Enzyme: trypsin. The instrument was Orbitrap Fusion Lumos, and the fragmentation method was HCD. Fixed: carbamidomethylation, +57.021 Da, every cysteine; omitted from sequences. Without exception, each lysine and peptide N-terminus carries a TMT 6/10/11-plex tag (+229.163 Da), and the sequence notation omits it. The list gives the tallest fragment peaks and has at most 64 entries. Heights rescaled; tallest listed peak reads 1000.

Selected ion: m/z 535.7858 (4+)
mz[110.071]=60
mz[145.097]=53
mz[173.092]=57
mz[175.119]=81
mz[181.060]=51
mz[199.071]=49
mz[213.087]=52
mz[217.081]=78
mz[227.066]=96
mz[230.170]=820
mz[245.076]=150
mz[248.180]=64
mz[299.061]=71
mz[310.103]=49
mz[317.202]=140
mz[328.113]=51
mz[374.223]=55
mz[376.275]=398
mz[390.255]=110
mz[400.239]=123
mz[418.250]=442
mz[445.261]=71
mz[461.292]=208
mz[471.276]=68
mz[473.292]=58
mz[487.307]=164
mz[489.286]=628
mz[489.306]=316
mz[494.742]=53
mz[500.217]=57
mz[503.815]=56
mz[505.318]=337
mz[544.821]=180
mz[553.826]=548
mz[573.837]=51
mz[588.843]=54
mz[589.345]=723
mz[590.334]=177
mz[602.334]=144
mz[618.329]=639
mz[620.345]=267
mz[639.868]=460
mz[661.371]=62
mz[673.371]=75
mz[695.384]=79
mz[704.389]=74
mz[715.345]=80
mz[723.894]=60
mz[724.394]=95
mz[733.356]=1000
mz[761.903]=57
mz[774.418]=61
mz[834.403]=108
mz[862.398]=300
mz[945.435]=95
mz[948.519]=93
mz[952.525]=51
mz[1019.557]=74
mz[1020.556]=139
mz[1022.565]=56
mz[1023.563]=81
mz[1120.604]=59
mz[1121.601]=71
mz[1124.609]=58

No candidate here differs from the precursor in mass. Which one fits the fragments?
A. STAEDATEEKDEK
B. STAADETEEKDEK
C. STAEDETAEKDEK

C
b and y ions matched to peaks: 12 for A, 8 for B and 15 for C.

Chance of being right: 0.99
Fragment matches: internal TA-CO (145.097); internal TA (173.092); internal ED-CO (217.081); internal ED-H2O (227.066); tag ion (230.170); internal ED (245.076); b1 (317.202); y1 (376.275); a2 (390.255); b2-H2O (400.239); b2 (418.250); a3 (461.292); b3-H2O (471.276); internal KD (473.292); y2-H2O (487.307); b3 (489.286); y4^2 (489.306); y2 (505.318); y5-H2O^2 (544.821); y5^2 (553.826); y6^2 (589.345); a4 (590.334); y3-H2O (602.334); b4 (618.329); y3 (620.345); y7^2 (639.868); internal AEKD (673.371); y8-H2O^2 (695.384); y8^2 (704.389); b5-H2O (715.345); b5 (733.356); y9^2 (761.903); a6 (834.403); b6 (862.398); b7-H2O (945.435)